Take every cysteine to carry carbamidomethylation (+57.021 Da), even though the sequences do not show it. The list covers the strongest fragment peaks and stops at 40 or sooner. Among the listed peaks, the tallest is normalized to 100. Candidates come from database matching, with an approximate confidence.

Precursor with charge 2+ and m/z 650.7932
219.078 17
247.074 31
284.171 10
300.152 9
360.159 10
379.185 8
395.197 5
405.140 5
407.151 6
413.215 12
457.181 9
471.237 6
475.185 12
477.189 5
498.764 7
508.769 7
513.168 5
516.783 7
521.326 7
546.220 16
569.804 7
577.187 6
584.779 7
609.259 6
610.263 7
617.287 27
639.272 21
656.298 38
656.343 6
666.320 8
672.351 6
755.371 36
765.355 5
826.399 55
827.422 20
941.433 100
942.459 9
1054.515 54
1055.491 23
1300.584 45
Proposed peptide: DMLDAVQDEHK
Chance of being right: 0.99
Mods: none | Theoretical neutral mass: 1299.5765 Da | Mass error: -3.6 ppm | Matched intensity: 70% | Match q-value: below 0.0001 | Organism: Brucella abortus | Precursor neutral mass: 1299.572 Da | Order not shown by the fragments: D1-M2, Q7-D8, H10-K11
Assigned peaks:
* 219.078 = a2
* 247.074 = b2
* 284.171 = y2
* 300.152 = internal LDA
* 360.159 = b3
* 395.197 = y3-H2O
* 413.215 = y3
* 457.181 = b4-H2O
* 475.185 = b4
* 546.220 = b5
* 639.272 = y5-NH3
* 656.298 = y5
* 755.371 = y6
* 826.399 = y7
* 941.433 = y8
* 1054.515 = y9
* 1300.584 = precursor

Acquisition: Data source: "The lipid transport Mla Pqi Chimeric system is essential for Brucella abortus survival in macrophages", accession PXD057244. Sampled organism(s): Brucella abortus. Experimental condition: material: cell lysate; extract: Strep-tag affinity pull-down of MpcA (MagStrep XT beads). Enzymatic digestion was performed using trypsin. Source instrument: timsTOF Pro.